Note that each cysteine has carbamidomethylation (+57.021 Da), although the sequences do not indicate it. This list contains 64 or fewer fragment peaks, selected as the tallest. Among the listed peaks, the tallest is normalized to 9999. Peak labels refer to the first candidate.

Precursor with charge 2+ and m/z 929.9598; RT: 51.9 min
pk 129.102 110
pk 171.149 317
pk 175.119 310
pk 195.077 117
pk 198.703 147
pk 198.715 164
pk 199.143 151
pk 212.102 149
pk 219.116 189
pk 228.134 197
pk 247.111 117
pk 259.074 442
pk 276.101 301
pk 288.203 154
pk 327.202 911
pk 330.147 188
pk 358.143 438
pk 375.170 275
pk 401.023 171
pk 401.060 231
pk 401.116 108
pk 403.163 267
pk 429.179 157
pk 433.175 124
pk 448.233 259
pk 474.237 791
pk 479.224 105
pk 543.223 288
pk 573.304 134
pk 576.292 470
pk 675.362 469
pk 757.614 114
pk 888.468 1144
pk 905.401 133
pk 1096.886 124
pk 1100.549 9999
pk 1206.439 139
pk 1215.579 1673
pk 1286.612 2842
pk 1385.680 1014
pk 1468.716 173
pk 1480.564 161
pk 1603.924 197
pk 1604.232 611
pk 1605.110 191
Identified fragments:
171.15 a2
175.12 y1
199.14 b2
219.12 internal-M[+15.9949]V-CO
228.13 internal-VQ
247.11 internal-M[+15.9949]V
276.10 internal-QM[+15.9949]
288.20 y2
327.20 b3
375.17 internal-VQM[+15.9949]
433.18 internal-M[+15.9949]VAD
448.23 y3
474.24 b4
573.30 b5
576.29 y4
675.36 y5
888.47 y7
1100.55 y9
1215.58 y10
1286.61 y11
1385.68 y12
1468.72 y13-CH4SO
First choice: VVQM[+15.9949]VADPDNVVQCLR [99%]
Elemental formula: C77H131N23O26S2; Theoretical neutral mass: 1857.9077 Da; Matched intensity: 82%; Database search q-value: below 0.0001; Stretches of unproven order: P8-D9, N10-V11

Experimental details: Biological source: Schistosoma mansoni. Dissected worm fragments were sonicated, denatured with RapiGest, reduced, alkylated and trypsin-digested; 700 ng of peptides per run were separated over a 90 min gradient on a Q Exactive HF in positive mode with Top16 DDA. The sample: material: esophageal fragment of adult worm; time: adult, 45 days after mouse infection. Proteins were digested with trypsin. Mass spectrometer used: Q Exactive HF.